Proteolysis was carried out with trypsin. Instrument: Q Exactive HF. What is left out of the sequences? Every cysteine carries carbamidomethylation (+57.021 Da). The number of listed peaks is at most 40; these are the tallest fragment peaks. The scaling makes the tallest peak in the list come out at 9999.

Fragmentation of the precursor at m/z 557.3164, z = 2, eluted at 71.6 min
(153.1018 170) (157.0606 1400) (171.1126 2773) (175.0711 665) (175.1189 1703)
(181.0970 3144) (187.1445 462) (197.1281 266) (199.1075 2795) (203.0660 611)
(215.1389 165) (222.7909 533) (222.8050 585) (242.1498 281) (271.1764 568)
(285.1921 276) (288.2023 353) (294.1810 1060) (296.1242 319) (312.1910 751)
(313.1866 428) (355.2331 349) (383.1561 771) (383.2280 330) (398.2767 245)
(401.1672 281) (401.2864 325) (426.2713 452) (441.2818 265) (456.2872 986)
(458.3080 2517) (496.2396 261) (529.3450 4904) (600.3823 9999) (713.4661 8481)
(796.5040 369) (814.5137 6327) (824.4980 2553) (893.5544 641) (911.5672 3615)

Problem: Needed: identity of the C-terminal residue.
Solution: Arginine [R].

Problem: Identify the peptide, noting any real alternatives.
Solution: {"SDPTLAAGLLR": "secure"}

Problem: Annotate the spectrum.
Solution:
| m/z | ion |
|---|---|
| 175.1189 | y1 +R |
| 288.2023 | y2 +L |
| 401.2864 | y3 +L |
| 458.3080 | y4 +G |
| 529.3450 | y5 +A |
| 600.3823 | y6 +A |
| 713.4661 | y7 +L |
| 814.5137 | y8 +T |
| 911.5672 | y9 +P |
| 456.2872 | y9^2+ |
| 203.0660 | b2 +SD |
| 401.1672 | b4 +PT |
| 271.1764 | y2-17 |
| 441.2818 | y4-17 |
| 796.5040 | y8-18 |
| 893.5544 | y9-18 |
| 383.1561 | b4-18 |
| 496.2396 | b5-18 |
| 175.0711 | a2 |
| 171.1126 | int GL |
| 181.0970 | int PT-18 |
| 187.1445 | int TL-28 |
| 197.1281 | int TL-18 |
| 199.1075 | int PT |
| 215.1389 | int TL |
| 242.1498 | int AGL |
| 294.1810 | int PTL-18 |
| 312.1910 | int PTL |
| 313.1866 | int LAAG |
| 355.2331 | int AGLL |
| 383.2280 | int PTLA |

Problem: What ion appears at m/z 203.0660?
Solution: Peak m/z 203.0660 -> b2: the first 2 residues (SD), charge 1+.

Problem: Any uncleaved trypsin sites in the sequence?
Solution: It has none.

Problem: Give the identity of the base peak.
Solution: m/z 600.3823 is identified as y6, representing the last 6 residues (AAGLLR), charge 1+.

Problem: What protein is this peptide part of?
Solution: peroxidase (KK1_022957, A0A151T0G0), residues 435 to 445.